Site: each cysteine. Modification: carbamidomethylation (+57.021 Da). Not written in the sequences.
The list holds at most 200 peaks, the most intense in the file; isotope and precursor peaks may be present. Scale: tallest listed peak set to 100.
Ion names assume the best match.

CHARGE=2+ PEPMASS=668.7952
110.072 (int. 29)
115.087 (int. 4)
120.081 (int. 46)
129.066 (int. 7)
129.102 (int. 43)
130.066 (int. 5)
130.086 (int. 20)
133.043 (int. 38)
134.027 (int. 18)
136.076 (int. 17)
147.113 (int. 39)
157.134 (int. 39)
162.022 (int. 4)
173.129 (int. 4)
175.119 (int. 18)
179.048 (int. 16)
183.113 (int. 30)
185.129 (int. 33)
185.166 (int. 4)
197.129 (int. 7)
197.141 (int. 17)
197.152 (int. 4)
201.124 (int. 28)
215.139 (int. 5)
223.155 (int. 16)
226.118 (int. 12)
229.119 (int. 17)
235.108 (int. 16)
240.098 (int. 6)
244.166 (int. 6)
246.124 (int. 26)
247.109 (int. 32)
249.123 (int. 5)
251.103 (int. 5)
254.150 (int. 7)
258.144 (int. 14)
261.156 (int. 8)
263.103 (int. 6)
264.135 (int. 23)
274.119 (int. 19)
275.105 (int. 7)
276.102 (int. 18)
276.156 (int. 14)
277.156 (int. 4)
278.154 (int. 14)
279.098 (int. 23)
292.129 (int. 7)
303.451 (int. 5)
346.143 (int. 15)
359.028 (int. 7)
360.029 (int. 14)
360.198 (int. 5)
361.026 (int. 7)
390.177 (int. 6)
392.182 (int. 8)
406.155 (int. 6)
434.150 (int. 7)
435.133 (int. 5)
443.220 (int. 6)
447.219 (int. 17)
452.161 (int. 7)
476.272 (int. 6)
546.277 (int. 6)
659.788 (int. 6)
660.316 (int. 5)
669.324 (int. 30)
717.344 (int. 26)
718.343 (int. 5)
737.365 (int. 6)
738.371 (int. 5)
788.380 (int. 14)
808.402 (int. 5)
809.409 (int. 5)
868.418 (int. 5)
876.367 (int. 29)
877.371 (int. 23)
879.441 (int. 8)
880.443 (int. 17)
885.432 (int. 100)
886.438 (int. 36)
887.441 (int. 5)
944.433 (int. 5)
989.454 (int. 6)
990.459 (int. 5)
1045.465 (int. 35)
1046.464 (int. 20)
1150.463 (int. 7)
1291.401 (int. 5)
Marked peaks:
175.119: y1 +R
360.198: y3 +AN
546.277: y4 +W
660.316: y5 +N
717.344: y6 +G
788.380: y7 +A
885.432: y8 +P
443.220: y8++
1045.465: y9 +C
292.129: b2 +QY
452.161: b3 +C
274.119: b2-H2O
275.105: b2-NH3
434.150: b3-H2O
435.133: b3-NH3
264.135: a2
659.788: p-H2O++
226.118: internal PAG
133.043: imm(C(cam))
136.076: imm(Y)
718.343: y6 M+1
886.438: y8 M+1
887.441: y8 M+2
1046.464: y9 M+1
Top hit: QYCPAGNWANR [99%]
Molecular formula: C57H81N19O17S
Monoisotopic mass: 1335.5779 Da
Mass error: -1.5 ppm
Bonds covered: 8 of 10
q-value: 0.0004
Source protein: Cysteine-rich secretory protein 3 (CRISP3, P54108)

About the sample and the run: The sample comes from Homo sapiens. Sample details: material: sputum. Proteins were subjected to digestion with trypsin. What were the spectra measured on? Q Exactive HF.